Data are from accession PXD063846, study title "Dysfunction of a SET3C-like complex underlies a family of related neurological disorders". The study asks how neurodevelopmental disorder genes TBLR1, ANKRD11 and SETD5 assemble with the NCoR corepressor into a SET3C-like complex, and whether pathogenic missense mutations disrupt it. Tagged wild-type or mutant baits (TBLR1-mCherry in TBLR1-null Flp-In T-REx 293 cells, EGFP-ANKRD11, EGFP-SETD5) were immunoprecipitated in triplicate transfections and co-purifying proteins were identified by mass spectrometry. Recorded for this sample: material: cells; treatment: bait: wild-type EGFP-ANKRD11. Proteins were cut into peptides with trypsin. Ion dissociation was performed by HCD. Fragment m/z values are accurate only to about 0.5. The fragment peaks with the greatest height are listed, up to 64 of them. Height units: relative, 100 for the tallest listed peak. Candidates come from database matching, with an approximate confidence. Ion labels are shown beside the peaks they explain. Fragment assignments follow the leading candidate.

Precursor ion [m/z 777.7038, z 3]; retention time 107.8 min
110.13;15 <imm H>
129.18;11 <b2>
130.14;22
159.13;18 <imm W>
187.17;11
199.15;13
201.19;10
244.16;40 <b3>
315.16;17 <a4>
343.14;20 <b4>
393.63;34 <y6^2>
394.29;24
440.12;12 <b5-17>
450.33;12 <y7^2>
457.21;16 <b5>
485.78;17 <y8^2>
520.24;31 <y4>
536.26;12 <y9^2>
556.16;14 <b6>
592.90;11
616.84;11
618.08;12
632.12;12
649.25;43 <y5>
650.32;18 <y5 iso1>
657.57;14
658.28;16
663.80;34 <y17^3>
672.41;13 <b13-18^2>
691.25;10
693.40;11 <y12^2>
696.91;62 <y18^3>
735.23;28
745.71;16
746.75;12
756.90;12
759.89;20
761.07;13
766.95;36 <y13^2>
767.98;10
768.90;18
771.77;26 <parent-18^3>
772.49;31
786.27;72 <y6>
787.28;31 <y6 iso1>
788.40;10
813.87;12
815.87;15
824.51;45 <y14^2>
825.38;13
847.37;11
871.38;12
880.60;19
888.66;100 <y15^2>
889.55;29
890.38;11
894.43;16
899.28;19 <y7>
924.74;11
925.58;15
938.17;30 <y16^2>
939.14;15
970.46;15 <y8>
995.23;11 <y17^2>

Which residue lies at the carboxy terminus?
Arginine [R].

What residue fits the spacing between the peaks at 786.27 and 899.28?
The distance between the peaks is 113.01, which fits the residue mass of leucine or isoleucine (L/I), 113.08.

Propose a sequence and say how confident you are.
#1 GADVNVKDFAGWTALHEAC[Carbamidomethyl]NR, very strong, 99%

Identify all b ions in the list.
b2, b3, b4, b5 and b6.

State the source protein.
Ankyrin repeat domain-containing protein 11 (Ankrd11, E9Q4F7), residues 191 to 211.

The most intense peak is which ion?
The peak at m/z 888.66 is y15^2: the last 15 residues (KDFAGWTALHEACNR), charge 2+.

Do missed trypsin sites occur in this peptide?
Missed cleavage count: 1; located after K7.